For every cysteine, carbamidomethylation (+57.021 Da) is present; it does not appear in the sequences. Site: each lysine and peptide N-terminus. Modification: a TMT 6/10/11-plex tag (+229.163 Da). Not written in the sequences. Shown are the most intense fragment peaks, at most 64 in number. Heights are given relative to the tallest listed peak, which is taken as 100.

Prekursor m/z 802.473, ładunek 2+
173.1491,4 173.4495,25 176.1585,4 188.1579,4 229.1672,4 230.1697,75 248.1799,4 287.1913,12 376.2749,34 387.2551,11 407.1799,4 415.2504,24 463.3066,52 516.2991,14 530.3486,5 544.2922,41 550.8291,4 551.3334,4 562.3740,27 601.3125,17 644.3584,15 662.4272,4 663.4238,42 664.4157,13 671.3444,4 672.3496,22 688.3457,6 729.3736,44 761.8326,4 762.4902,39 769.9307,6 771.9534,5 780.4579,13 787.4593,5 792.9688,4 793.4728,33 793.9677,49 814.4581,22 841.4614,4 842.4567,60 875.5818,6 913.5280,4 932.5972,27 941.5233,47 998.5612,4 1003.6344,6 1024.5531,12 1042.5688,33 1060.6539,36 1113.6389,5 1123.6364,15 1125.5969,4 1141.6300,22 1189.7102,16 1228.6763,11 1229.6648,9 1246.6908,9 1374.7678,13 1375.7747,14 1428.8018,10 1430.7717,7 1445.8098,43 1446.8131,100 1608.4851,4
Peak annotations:
376.2749,y(1) +K
463.3066,y(2) +S
562.3740,y(3) +V
663.4238,y(4) +T
762.4902,y(5) +V
875.5818,y(6) +I
932.5972,y(7) +G
1003.6344,y(8) +A
1060.6539,y(9) +G
287.1913,b(1) +G
415.2504,b(2) +Q
544.2922,b(3) +E
601.3125,b(4) +G
672.3496,b(5) +A
729.3736,b(6) +G
842.4567,b(7) +I
941.5233,b(8) +V
1042.5688,b(9) +T
1141.6300,b(10) +V
1228.6763,b(11) +S
1024.5531,b(9)-H2O
1123.6364,b(10)-H2O
387.2551,a(2)
516.2991,a(3)
644.3584,a(5)
814.4581,a(7)
913.5280,a(8)
1113.6389,a(10)
793.4728,precursor-H2O 2+
793.9677,precursor-NH3 2+
230.1697,intact tag
Likeliest peptide: GQEGAGIVTVSK - 0.99
Chemical formula: C64[13C]8H124N16[15N]2O22 | Monoisotopic mass: 1602.9347 Da | Explained intensity: 70% | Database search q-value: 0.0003 | Observed mass: 1602.931 Da

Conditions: The sample was taken from Arabidopsis thaliana. Sample conditions: material: seedling. Digestion enzyme: trypsin. Spectra were recorded on Q Exactive using HCD fragmentation.